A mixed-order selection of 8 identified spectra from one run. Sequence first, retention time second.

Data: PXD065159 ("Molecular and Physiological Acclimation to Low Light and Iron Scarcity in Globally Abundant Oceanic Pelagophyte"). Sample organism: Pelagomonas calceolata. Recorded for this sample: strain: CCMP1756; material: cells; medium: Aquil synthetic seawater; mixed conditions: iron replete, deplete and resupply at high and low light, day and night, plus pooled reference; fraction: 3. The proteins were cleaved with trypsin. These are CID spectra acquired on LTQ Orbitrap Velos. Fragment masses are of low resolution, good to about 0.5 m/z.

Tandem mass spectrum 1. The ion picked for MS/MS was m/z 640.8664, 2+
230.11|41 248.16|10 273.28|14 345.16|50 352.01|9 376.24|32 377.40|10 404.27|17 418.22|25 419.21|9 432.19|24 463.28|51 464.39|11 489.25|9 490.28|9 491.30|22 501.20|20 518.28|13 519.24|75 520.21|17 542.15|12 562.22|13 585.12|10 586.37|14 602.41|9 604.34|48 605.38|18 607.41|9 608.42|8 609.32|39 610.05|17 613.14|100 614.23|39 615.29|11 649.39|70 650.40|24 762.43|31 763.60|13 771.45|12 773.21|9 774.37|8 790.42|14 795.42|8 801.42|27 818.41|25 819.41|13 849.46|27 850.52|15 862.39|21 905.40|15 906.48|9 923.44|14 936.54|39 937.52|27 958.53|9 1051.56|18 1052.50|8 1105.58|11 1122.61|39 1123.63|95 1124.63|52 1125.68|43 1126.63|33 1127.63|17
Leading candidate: (tmt)-DSSIWSK(tmt)
Confidence: very strong
Fragment annotation:
b1	345.16
y1	376.24
y1 iso1	377.40
a2	404.27
b2	432.19
y2	463.28
y2 iso1	464.39
a3	491.30
b3-H2O	501.20
b3	519.24
b3 iso1	520.21
y3	649.39
y3 iso1	650.40
y4	762.43
y4 iso1	763.60
a5	790.42
b5	818.41
b5 iso1	819.41
y5	849.46
y5 iso1	850.52
b6	905.40
b6 iso1	906.48
y6	936.54
y6 iso1	937.52
Retention time: 49.2 min

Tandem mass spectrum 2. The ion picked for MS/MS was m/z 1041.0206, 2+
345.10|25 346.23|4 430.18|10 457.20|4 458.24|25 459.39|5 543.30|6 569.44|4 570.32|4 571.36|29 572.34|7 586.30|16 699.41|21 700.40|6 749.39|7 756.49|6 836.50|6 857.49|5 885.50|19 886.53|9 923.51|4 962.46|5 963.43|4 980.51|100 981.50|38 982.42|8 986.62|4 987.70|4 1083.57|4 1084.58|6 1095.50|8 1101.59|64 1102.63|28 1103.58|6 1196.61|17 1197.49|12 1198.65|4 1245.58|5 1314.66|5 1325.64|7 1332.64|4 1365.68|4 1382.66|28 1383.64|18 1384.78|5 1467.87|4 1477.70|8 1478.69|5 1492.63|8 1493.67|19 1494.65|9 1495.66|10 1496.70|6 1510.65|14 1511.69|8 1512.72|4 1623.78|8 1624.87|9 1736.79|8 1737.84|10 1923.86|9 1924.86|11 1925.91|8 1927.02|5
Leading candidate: (tmt)-DLIQGETDGSSYPSGGLR
Confidence: very strong
Fragment annotation:
b1 or y3	345.10
a2	430.18
b2	458.24
b2 iso1	459.39
a3	543.30
y6-NH3	569.44
b3	571.36
b3 iso1	572.34
y6	586.30
b4	699.41
b4 iso1	700.40
y7	749.39
b5	756.49
y8	836.50
a6	857.49
b6	885.50
b6 iso1	886.53
y9	923.51
y10-H2O	962.46
y10	980.51
y10 iso1	981.50
b7	986.62
b8-H2O	1083.57
b8-NH3	1084.58
y11	1095.50
b8	1101.59
b8 iso1	1102.63
y12	1196.61
y12 iso1	1197.49
b10	1245.58
b11-H2O	1314.66
y13	1325.64
b11	1332.64
y14-NH3	1365.68
y14	1382.66
y14 iso1	1383.64
b12-H2O	1477.70
y15-H2O	1492.63
y15-NH3	1493.67
y15-NH3 iso1	1494.65
b12	1495.66
b12 iso1	1496.70
y15	1510.65
y15 iso1	1511.69
y16	1623.78
y16 iso1	1624.87
y17 or b15	1736.79
Retention time: 50.4 min

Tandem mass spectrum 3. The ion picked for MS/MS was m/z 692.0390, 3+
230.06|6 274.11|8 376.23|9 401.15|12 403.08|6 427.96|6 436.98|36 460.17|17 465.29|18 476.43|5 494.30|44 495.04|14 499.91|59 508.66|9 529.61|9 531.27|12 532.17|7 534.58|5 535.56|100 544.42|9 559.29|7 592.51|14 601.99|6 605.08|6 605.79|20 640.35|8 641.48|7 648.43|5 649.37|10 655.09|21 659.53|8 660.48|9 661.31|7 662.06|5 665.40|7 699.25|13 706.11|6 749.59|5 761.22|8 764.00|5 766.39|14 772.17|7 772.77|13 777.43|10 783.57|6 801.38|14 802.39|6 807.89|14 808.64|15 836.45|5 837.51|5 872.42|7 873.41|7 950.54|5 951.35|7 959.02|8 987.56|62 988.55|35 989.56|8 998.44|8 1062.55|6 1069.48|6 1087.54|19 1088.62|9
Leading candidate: (tmt)-AEEELAGSAPLVFAGEVR
Confidence: very strong
Fragment annotation:
y2	274.11
y3	403.08
b6²⁺	436.98
y4	460.17
b7²⁺	465.29
y9²⁺	494.30
y10²⁺	529.61
y5	531.27
b9-H2O²⁺	535.56
b9²⁺	544.42
b3	559.29
y12²⁺	601.99
b11-H2O²⁺	640.35
b11²⁺	649.37
b12²⁺	699.25
b13²⁺	772.77
y7	777.43
b5	801.38
b5 iso1	802.39
b14²⁺	807.89
b15²⁺	836.45
b6	872.42
b17²⁺	950.54
y9	987.56
y9 iso1	988.55
b8-H2O	998.44
b9-H2O	1069.48
b9	1087.54
b9 iso1	1088.62
Retention time: 62.7 min

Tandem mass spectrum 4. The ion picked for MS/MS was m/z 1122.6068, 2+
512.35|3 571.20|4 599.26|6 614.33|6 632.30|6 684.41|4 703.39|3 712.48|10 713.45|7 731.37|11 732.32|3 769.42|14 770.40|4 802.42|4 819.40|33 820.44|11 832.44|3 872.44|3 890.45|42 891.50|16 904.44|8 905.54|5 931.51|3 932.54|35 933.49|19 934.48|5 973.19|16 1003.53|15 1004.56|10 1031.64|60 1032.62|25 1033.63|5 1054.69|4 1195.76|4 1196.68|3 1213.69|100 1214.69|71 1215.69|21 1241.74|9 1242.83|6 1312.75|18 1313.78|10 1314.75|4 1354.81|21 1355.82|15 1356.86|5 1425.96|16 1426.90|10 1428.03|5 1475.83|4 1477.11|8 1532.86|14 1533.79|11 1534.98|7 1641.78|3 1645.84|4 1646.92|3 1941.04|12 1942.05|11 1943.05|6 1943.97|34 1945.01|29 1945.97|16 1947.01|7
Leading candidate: (tmt)-APGGSLGYVPLIAPTTTDER
Confidence: very strong
Fragment annotation:
b4	512.35
b5	599.26
a6	684.41
b6	712.48
b7	769.42
b7 iso1	770.40
y7-NH3	802.42
y7	819.40
y7 iso1	820.44
y8-H2O	872.44
y8	890.45
y8 iso1	891.50
a8	904.44
b8	932.54
b8 iso1	933.49
y9	1003.53
y9 iso1	1004.56
b9	1031.64
b9 iso1	1032.62
y11-H2O	1195.76
y11	1213.69
y11 iso1	1214.69
b11	1241.74
b11 iso1	1242.83
y12	1312.75
y12 iso1	1313.78
b12	1354.81
b12 iso1	1355.82
b13	1425.96
b13 iso1	1426.90
y13	1475.83
y14	1532.86
y14 iso1	1533.79
y15	1645.84
y15 iso1	1646.92
b18	1941.04
b18 iso1	1942.05
y19	1943.97
y19 iso1	1945.01
Retention time: 59.9 min

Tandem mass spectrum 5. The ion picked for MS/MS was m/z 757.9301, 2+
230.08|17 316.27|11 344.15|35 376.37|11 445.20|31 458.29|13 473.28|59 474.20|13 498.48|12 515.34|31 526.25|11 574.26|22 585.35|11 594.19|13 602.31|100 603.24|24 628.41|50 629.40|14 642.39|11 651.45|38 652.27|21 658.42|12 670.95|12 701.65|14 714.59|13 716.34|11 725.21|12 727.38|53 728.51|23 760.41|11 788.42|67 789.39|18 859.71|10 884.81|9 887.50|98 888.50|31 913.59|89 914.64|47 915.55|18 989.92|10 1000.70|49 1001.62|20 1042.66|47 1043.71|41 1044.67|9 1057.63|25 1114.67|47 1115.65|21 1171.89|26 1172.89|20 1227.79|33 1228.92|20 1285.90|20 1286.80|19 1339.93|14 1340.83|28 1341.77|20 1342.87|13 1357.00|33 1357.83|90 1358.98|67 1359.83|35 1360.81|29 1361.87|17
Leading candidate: (tmt)-NEEWVLGGLLR
Confidence: very strong
Fragment annotation:
a1	316.27
b1	344.15
a2	445.20
y4	458.29
b2	473.28
b2 iso1	474.20
y5	515.34
a3	574.26
b3-NH3	585.35
b3	602.31
b3 iso1	603.24
y6	628.41
y6 iso1	629.40
y7	727.38
y7 iso1	728.51
a4	760.41
b4	788.42
b4 iso1	789.39
b5	887.50
b5 iso1	888.50
y8	913.59
y8 iso1	914.64
b6	1000.70
b6 iso1	1001.62
y9	1042.66
b7	1057.63
b8	1114.67
b8 iso1	1115.65
b9	1227.79
b9 iso1	1228.92
b10	1340.83
b10 iso1	1341.77
Retention time: 68.8 min

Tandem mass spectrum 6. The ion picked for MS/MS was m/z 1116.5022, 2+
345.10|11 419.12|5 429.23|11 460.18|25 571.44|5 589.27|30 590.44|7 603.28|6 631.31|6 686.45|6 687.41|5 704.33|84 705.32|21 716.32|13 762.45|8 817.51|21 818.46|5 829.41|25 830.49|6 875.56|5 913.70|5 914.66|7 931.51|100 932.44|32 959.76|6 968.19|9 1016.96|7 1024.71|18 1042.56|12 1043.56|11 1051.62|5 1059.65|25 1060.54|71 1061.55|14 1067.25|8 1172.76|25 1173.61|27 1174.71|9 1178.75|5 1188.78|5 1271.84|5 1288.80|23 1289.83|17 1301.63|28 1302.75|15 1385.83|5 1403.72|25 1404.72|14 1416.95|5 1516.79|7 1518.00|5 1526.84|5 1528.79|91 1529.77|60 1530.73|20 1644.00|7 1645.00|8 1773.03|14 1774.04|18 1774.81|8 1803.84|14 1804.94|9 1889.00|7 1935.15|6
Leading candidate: (ac)-AALMGDDLDDLENLDEDLGR
Confidence: very strong
Fragment annotation:
y3	345.10
b4	429.23
y4	460.18
y5-H2O	571.44
y5	589.27
y5 iso1	590.44
y6-H2O	686.45
y6	704.33
y6 iso1	705.32
b7	716.32
y7	817.51
y7 iso1	818.46
b8	829.41
b8 iso1	830.49
y8	931.51
y8 iso1	932.44
y17²⁺	968.19
y18²⁺	1024.71
y9-H2O	1042.56
y9	1060.54
y9 iso1	1061.55
b11	1172.76
y10	1173.61
y10 iso1	1174.71
y11	1288.80
y11 iso1	1289.83
b12	1301.63
b12 iso1	1302.75
y12-H2O	1385.83
y12	1403.72
y12 iso1	1404.72
y13	1516.79
b14	1528.79
b14 iso1	1529.77
y16	1803.84
y16 iso1	1804.94
Retention time: 76.5 min

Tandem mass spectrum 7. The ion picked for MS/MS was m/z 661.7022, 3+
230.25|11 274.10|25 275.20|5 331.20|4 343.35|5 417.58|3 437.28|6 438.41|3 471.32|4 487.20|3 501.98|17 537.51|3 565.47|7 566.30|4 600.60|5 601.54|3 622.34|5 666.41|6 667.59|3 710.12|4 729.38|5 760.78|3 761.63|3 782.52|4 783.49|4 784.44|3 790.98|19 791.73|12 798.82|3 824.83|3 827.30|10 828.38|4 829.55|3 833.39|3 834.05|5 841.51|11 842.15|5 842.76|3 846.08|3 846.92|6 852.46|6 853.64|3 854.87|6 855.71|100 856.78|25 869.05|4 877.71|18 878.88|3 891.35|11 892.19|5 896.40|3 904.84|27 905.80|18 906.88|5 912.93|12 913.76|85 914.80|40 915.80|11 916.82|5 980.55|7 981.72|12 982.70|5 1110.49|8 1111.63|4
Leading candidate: (tmt)-TSFTWEELK(tmt)EVR
Confidence: very strong
Fragment annotation:
y2	274.10
b1	331.20
y6²⁺	501.98
b3	565.47
b4	666.41
b4 iso1	667.59
y9²⁺	710.12
y10²⁺	783.49
b9²⁺	790.98
y11²⁺	827.30
b5	852.46
b5 iso1	853.64
b10²⁺	855.71
b11²⁺	904.84
b6	981.72
b6 iso1	982.70
b7	1110.49
b7 iso1	1111.63
Retention time: 57.7 min

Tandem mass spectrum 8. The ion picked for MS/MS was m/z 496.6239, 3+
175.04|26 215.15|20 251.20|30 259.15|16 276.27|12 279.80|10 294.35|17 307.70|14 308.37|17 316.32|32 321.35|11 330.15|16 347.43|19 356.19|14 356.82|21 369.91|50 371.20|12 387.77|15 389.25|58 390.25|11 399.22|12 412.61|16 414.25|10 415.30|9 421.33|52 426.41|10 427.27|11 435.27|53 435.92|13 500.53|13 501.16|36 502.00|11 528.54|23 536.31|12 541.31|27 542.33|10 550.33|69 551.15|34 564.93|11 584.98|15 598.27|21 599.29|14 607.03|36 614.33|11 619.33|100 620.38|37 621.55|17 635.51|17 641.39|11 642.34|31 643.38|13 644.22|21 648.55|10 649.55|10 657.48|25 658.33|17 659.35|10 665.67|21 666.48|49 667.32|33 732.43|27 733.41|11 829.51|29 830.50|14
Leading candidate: (tmt)-RDGTPLMVITR
Confidence: very strong
Fragment annotation:
y1	175.04
b2²⁺	251.20
y2-NH3	259.15
y2	276.27
b3²⁺	279.80
b4²⁺	330.15
y3-H2O	371.20
y3	389.25
y3 iso1	390.25
b6-H2O²⁺	426.41
b6²⁺	435.27
b7²⁺ or b2	501.16
b3-NH3 or b8-H2O²⁺	541.31
b8²⁺	550.33
b9²⁺	607.03
y5	619.33
y5 iso1	620.38
b4-H2O	641.39
b4-NH3	642.34
b4-NH3 iso1	643.38
b10²⁺	657.48
y6	732.43
y6 iso1	733.41
y7	829.51
y7 iso1	830.50
Retention time: 45.7 min